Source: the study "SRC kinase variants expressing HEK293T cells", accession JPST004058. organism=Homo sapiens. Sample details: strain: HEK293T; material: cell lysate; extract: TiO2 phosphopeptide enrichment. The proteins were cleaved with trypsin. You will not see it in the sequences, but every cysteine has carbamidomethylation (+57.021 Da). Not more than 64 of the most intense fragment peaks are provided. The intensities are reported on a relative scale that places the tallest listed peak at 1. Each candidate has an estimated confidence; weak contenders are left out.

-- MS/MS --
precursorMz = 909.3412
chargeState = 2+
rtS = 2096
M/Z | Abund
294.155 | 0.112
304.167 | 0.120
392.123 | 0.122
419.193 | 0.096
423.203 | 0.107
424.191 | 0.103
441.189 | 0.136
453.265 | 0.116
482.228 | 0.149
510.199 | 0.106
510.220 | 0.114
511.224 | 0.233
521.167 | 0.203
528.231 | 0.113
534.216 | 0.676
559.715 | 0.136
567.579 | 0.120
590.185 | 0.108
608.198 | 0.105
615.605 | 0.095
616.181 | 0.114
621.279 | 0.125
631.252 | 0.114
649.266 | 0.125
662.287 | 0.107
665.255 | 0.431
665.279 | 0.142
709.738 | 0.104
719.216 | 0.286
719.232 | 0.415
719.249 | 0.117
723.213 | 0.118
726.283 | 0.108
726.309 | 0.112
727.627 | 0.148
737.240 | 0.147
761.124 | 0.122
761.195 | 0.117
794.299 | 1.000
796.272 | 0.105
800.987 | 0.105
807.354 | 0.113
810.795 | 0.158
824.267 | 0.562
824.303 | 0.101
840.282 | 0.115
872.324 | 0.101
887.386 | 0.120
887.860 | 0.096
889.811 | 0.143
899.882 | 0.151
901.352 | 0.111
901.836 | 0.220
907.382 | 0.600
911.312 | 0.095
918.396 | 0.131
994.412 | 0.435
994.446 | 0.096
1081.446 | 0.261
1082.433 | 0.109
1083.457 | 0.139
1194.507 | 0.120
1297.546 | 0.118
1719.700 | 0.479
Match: (pyro)-QLS(ph)ESESSLEMDDER, probability 95%
Modified residues: cyclisation to pyroglutamate on the N-terminus and phosphorylation on S3 | Chemical formula: C68H109N18O36PS | Calculated mass: 1816.6710 Da | Bond coverage: 11 of 14 | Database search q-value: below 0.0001 | Order taken from the database: Q1-S3, E14-R15
Peak identities: {"y2+": 304.167, "b3+": 392.123, "y3+": 419.193, "b5-H3PO4+": 510.220, "b4+": 521.167, "y4+": 534.216, "b5-H2O+": 590.185, "b5+": 608.198, "y11++": 649.266, "y5+": 665.255, "b6-H2O+": 719.232, "b7-H3PO4+": 726.283, "b6+": 737.240, "y6+": 794.299, "a7+": 796.272, "b7+": 824.267, "y7+": 907.382, "b8+": 911.312, "y8+": 994.412, "y9+": 1081.446}